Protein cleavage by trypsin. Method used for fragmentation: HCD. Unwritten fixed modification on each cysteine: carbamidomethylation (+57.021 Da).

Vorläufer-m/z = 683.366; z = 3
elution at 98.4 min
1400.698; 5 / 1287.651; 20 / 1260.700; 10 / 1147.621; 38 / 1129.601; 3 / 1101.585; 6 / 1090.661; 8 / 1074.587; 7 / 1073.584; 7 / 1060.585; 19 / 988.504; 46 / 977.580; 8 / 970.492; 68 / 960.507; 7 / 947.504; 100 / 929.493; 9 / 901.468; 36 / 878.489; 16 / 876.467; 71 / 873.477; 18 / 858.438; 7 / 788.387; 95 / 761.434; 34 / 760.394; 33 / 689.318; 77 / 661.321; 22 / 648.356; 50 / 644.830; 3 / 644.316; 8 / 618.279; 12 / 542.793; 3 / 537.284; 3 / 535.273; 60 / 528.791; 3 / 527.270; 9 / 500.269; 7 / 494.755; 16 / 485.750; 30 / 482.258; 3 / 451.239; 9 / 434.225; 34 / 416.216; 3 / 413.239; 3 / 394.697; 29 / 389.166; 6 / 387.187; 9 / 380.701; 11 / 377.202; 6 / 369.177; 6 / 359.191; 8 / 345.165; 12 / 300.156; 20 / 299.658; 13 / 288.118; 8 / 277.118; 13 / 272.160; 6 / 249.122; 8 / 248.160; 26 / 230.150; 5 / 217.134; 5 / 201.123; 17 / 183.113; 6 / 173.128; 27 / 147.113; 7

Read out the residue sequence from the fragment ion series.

The precursor, m/z 683.366 with charge state 3+, has neutral mass 2047.076 Da.

From a start of water plus a proton (19.018), the y ions read from the C-terminal end:
y1 147.113: +128.095 = K
y2 248.160: +101.047 = T
y3 377.202: +129.042 = E
y4 434.225: +57.023 = G
y5 535.273: +101.048 = T
y6 648.356: +113.083 = L/I
y7 761.434: +113.078 = L/I
y8 876.467: +115.033 = D
y9 947.504: +71.037 = A
y10 1060.585: +113.081 = L/I
y11 1147.621: +87.036 = S
y12 1260.700: +113.079 = L/I
Subtracting the last y ion from MH+: 787.38 = residues left unassigned

Here is the b series, read from the N-terminus and starting from a proton (1.007):
b 618.279: +617.272 = residues left unassigned
b 689.318: +71.039 = A
b 788.387: +99.069 = V
b 901.468: +113.081 = L/I
b 988.504: +87.036 = S
b 1101.585: +113.081 = L/I
b 1287.651: +186.066 = a gap (could be W, or A + D, or E + G, in either order)

These singly charged ions give only part of the sequence: <617.272>AVLSLADLLTGETK. L is written for L/I.

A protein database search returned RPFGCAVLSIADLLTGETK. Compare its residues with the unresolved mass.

617.272: RPFGC[Carbamidomethyl], 617.274 by calculation
The whole peptide comes to 2047.077 Da, against 2047.076 measured.

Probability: 99%
Fragment matches:
147.11 y1
173.13 internal-LS-CO
183.11 internal-LS-H2O
201.12 internal-LS
230.15 y2-H2O
248.16 y2
272.16 internal-SIA
288.12 internal-TGE
300.16 internal-IAD
345.17 b6²⁺
359.19 y3-H2O
377.20 y3
387.19 internal-SIAD
389.17 internal-TGET
394.70 b7²⁺
413.24 internal-IADL
416.22 y4-H2O
434.23 y4
451.24 b8²⁺
485.75 b9-H2O²⁺
494.76 b9²⁺
535.27 y5
618.28 b5
648.36 y6
661.32 a6
689.32 b6
760.39 a7
761.43 y7
788.39 b7
873.48 a8
876.47 y8
901.47 b8
929.49 y9-H2O
947.50 y9
960.51 a9
970.49 b9-H2O
988.50 b9
1060.59 y10
1101.59 b10
1129.60 y11-H2O
1147.62 y11
1260.70 y12
1287.65 b12